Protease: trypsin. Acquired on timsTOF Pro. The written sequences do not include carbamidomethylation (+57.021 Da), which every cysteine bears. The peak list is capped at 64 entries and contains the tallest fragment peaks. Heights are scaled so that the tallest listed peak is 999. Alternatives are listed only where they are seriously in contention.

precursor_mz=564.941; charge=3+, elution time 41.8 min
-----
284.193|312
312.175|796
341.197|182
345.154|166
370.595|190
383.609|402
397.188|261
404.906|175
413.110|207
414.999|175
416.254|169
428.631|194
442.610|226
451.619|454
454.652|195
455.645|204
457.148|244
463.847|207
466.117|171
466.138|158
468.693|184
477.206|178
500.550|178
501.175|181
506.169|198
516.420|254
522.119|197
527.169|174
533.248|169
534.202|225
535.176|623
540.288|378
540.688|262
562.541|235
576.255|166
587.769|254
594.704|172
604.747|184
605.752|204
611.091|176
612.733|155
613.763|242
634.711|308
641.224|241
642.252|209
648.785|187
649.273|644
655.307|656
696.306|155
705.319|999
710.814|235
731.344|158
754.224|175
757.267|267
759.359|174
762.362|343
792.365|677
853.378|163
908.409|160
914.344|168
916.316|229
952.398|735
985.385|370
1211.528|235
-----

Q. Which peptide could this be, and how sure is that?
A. GLLIACLCHDLDHR
Certainty: 99%

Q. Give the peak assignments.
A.
- 284.193: b3
- 312.175: y2
- 345.154: int(IAC)
- 533.248: y8^2
- 540.288: y4
- 604.747: y9-NH3^2
- 648.785: y10^2
- 655.307: y5
- 696.306: y11-H2O^2
- 705.319: y11^2
- 792.365: y6
- 952.398: y7

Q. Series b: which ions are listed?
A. b3.

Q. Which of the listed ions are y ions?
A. y2, y4, y5, y6, y7, y8, y10 and y11.